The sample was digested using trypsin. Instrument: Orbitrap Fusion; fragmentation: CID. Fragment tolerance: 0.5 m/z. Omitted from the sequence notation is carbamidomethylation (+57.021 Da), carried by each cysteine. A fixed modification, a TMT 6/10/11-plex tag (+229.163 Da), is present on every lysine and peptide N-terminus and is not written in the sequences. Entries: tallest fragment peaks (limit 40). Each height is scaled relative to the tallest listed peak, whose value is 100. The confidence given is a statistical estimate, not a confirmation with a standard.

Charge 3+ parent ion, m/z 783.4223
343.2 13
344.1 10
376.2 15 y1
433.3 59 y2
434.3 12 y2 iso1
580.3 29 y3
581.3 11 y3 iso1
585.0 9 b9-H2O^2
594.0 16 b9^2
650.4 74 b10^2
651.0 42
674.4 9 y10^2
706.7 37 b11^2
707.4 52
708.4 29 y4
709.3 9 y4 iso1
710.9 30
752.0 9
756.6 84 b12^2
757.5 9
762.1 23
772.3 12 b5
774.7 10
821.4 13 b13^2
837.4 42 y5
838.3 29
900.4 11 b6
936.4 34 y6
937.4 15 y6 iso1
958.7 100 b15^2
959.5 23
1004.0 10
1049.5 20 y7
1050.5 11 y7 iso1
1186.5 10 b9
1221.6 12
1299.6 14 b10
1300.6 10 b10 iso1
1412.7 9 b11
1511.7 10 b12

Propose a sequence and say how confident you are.
ADELNQTGQILVEQM[+15.9949]GK [0.99]

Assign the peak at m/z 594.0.
That's b9^2 at m/z 594.0, in other words the first 9 residues (ADELNQTGQ), charge 2+.

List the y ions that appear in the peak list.
y1, y2, y3, y4, y5, y6, y7 and y10.

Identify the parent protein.
Utrophin (UTRN, P46939), residues 745 to 761.